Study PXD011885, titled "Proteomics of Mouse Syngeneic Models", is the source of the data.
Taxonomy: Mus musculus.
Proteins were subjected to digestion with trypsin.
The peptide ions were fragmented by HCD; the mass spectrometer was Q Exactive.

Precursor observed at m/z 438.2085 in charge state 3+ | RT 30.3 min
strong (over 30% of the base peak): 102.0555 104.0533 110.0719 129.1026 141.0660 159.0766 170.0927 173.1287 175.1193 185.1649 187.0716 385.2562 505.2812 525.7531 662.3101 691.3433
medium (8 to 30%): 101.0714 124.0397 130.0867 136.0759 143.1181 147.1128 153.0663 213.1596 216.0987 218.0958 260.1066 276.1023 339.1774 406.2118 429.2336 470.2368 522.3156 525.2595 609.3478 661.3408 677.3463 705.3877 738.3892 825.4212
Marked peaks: y1 +R = 175.1193; y3 +PL = 385.2562; y4 +H = 522.3156; y5 +S = 609.3478; y6 +E = 738.3892; y7 +S = 825.4212; y8^2 +N = 470.2368; y9-H2O^2 = 525.2595; y9-NH3^2 = 525.7531; a2 = 218.0958; imm Q = 101.0714; imm E = 102.0555; imm M = 104.0533; imm H = 110.0719
Best match: NMQNSESHPLR (99%)
Monoisotopic mass: 1311.5990 Da | Bonds covered: 7 of 10 | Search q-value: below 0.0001 | From protein: Receptor-type tyrosine-protein phosphatase eta (Ptprj, Q64455) | Protein positions: 1087-1097 | Taxon: Mus musculus | Precursor neutral mass: 1311.604 Da